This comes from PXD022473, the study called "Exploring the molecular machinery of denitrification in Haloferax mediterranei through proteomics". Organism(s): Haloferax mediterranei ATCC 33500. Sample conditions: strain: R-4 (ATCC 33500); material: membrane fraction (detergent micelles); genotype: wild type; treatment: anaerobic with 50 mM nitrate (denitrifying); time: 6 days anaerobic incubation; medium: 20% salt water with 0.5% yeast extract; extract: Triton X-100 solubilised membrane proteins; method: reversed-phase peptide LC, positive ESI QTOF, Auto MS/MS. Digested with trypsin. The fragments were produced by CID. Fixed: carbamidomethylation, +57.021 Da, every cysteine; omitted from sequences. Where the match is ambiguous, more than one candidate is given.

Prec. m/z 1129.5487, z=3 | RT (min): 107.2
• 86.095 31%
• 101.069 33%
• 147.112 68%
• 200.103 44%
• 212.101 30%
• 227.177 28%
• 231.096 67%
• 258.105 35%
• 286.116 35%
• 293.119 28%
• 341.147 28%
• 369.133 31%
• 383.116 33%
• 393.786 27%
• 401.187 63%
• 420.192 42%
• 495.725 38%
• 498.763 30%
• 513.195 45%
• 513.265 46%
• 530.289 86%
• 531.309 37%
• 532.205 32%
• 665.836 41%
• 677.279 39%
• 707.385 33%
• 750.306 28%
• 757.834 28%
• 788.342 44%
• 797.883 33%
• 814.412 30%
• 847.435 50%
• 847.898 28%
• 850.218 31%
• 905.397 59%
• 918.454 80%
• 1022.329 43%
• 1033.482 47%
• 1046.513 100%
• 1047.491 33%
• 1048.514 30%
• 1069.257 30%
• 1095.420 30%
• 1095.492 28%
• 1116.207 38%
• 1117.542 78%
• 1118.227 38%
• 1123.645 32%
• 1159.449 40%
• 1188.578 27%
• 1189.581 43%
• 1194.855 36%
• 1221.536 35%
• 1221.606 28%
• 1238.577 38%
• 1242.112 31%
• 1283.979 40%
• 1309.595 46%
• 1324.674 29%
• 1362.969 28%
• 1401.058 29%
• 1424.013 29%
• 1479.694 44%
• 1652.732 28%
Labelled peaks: 530.29 is y(4) | 918.45 is y(8) | 1046.51 is y(10) | 1117.54 is y(11) | 1188.58 is y(12) | 905.40 is b(8) | 1238.58 is b(11) | 1309.60 is b(12) | 1479.69 is b(14) | 513.27 is y(4)-NH3 | 369.13 is b(3)-H2O | 513.20 is b(5)-H2O | 1221.54 is b(11)-NH3 | 231.10 is a(2) | 200.10 is int. AAG | 258.11 is int. AGE | 86.10 is L/I immonium | 101.07 is Q immonium
Peptide candidates:
#1 EEQGSFQVGYLAGLLTTQEFAAGAGETTPDKK[Carbamyl] | 25%
#2 EEQGSFQVGYLAGLLTTQEFAAGAGETTPDK[Carbamyl]K | 15%
#3 something else | 60%
Localization is not certain.